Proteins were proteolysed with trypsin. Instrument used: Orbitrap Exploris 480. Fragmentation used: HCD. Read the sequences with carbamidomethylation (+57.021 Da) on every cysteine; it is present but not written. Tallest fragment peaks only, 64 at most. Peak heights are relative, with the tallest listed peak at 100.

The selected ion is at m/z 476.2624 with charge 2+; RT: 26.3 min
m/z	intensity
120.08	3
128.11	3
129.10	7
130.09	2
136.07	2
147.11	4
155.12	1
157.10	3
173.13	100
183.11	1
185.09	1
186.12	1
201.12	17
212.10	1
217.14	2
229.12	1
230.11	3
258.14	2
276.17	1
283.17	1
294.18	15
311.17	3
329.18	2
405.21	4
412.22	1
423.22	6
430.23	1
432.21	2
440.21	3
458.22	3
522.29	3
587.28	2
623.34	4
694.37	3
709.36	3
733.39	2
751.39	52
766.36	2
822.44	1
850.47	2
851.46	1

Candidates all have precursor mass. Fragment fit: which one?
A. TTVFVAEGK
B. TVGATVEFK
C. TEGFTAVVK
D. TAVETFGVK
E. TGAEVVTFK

Best fit: B
Count the b and y ions that match: 2 for A, 12 for B, 2 for C, 2 for D and 5 for E.

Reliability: 99%
Annotated peaks:
147.11: y1
294.18: y2
423.22: y3
522.29: y4
623.34: y5
694.37: y6
751.39: y7
850.47: y8
201.12: b2
258.14: b3
329.18: b4
430.23: b5
129.10: y1-H2O
130.09: y1-NH3
276.17: y2-H2O
405.21: y3-H2O
733.39: y7-H2O
183.11: b2-H2O
311.17: b4-H2O
412.22: b5-H2O
173.13: a2
157.10: int. VG
212.10: int. GAT-H2O
229.12: int. VE
230.11: int. GAT
120.08: imm. F